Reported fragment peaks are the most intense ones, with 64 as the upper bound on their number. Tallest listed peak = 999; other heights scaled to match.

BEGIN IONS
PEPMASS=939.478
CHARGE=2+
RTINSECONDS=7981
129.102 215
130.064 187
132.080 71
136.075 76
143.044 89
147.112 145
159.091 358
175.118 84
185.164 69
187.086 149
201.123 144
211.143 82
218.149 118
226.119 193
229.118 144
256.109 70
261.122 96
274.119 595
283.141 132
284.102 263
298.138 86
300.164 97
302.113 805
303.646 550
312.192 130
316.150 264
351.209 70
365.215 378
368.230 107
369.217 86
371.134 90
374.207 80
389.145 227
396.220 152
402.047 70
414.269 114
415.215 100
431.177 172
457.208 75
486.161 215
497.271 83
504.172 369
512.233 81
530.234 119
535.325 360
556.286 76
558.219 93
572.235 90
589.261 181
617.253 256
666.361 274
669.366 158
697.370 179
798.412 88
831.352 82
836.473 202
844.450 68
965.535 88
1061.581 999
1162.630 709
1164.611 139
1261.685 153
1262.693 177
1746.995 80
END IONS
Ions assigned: y10 (1061.581), b2 (302.113), y11 (1162.630), a2 (274.119), y3 (365.215), b4 (504.172), y5 (535.325), Imm-W (159.091), y6 (666.361), int. SDL (316.150), b2-H2O (284.102), b5 (617.253), b3 (389.145), b4-H2O (486.161), y1-H2O (129.102), y8 (836.473), int. PQ (226.119), a5 (589.261), y12 13C (1262.693), y12 (1261.685), int. PQGI (396.220), y1 (147.112), y2-NH3 (201.123), int. DL (229.118), int. PQG (283.141), y2 (218.149), int. SDLV (415.215), b3-H2O (371.134), int. SDL-H2O (298.138)
Peptide: DWSDLVTPQGIMGIFAK
Assignment confidence: 99%
Mods: none
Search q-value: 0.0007
Order not shown by the fragments: D1-W2, P8-Q9, G10-I11, G13-I14

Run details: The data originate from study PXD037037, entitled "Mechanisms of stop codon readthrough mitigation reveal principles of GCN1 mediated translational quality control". Species in the dataset: Caenorhabditis elegans and Homo sapiens. Protease: trypsin. The instrument in this experiment was Q Exactive HF; ions were fragmented by HCD.